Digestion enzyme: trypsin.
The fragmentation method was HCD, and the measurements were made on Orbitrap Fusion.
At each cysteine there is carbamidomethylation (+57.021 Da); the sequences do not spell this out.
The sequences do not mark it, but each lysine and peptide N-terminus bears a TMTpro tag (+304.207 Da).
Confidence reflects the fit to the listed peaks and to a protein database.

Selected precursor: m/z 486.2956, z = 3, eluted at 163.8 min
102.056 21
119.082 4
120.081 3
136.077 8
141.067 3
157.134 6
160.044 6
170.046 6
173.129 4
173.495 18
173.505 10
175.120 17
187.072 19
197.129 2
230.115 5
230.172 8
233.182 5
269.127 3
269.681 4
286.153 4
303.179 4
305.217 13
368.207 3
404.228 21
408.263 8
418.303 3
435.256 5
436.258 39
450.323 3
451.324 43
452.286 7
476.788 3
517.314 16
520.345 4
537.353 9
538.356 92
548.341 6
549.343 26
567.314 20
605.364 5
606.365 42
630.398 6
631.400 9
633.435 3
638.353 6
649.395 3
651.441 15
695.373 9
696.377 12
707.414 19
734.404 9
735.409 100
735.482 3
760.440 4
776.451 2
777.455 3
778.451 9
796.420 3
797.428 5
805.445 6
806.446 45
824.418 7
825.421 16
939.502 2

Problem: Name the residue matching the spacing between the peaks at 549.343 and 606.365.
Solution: Taking the difference yields 57.022, in agreement with glycine (G), residue mass 57.021.

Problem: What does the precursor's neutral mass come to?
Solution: By the relation M = (m/z − 1.00728) × 3, M is 1455.865 Da.

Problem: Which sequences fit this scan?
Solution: MLGEALSK 99%

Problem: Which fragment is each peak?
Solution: 102.056 (imm. E), 187.072 (internal GE), 269.681 (y2++), 305.217 (cleaved tag), 408.263 (a1), 436.258 (b1), 451.324 (y1), 520.345 (y2-H2O), 538.356 (y2), 549.343 (b2), 606.365 (b3), 633.435 (y3-H2O), 651.441 (y3), 707.414 (a4), 735.409 (b4), 778.451 (a5), 806.446 (b5)
Probable co-eluting peptide: FDAGELITQR [z=3] - 175.120 (y1), 303.179 (y2), 404.228 (y3), 517.314 (y4), 567.314 (b2), 630.398 (y5), 638.353 (b3), 695.373 (b4), 824.418 (b5)